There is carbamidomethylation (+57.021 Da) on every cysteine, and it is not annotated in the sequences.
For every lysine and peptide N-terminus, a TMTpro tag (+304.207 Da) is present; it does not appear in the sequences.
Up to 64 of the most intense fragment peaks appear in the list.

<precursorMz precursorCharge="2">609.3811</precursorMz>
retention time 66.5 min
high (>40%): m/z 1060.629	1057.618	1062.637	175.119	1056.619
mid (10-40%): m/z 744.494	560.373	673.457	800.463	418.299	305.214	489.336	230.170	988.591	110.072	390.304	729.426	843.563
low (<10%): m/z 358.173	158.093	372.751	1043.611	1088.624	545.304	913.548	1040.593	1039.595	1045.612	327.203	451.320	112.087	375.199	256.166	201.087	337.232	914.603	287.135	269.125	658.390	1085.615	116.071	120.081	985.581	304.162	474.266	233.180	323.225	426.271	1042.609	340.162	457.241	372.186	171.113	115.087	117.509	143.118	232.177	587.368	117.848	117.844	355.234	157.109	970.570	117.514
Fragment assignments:
y1	175.119
b5	744.494
b3	560.373
b4	673.457
y8	800.463
b1	418.299
tag ion	305.214
b2	489.336
a1	390.304
y7	729.426
b6	843.563
y3-NH3	358.173
y1-NH3	158.093
y5	545.304
int. AAIA	327.203
Imm-R-NH3	112.087
y3	375.199
int. AAI	256.166
b7	914.603
y2-NH3	287.135
y6	658.390
y2	304.162
y4	474.266
y4-NH3	457.241
int. AIAV	355.234
y1-H2O	157.109
Proposed peptide: LAAIAVAER, probability 0.99
PTMs: only the fixed ones
Precursor error: +1.0 ppm
Matched intensity: 42%
Measured neutral mass: 1216.748 Da
Residues whose order the peaks leave open: none

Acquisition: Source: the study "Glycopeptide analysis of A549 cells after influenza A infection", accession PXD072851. The digest was prepared with trypsin. Fragmentation: HCD.